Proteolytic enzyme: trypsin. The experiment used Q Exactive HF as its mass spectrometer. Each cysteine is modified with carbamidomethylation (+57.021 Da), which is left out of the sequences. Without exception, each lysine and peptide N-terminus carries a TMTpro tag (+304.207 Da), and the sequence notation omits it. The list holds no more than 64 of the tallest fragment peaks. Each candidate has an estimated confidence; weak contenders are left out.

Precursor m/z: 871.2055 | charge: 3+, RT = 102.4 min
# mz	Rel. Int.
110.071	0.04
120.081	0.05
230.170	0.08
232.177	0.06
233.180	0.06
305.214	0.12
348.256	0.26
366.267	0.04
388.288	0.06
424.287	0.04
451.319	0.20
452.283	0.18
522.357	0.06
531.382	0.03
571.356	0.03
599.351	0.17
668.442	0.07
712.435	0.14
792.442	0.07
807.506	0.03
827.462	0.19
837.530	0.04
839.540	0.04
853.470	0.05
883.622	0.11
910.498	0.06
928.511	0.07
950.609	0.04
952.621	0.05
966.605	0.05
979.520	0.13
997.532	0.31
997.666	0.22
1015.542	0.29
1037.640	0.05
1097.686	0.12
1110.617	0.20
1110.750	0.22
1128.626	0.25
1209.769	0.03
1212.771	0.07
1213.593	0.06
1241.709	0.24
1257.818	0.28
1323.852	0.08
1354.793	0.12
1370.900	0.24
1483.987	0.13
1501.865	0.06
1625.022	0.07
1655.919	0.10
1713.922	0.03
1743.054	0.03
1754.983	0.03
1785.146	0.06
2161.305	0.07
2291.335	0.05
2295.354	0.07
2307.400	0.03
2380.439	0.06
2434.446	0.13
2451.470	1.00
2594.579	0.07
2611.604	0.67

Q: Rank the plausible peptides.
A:
1) FFIDTSIILFLNKK	99%

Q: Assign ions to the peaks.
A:
- imm F, 120.081
- intact tag, 305.214
- a1, 424.287
- y1, 451.319
- b1, 452.283
- a2, 571.356
- b2, 599.351
- b3, 712.435
- FLNK internal, 807.506
- b4, 827.462
- y2, 883.622
- b5-18, 910.498
- b5, 928.511
- b6-18, 997.532
- y3, 997.666
- b6, 1015.542
- b7-18, 1110.617
- y4, 1110.750
- b7, 1128.626
- b8, 1241.709
- y5, 1257.818
- b9, 1354.793
- y6, 1370.900
- y7, 1483.987
- b10, 1501.865
- y10, 1785.146
- b13, 2161.305
- precursor, 2611.604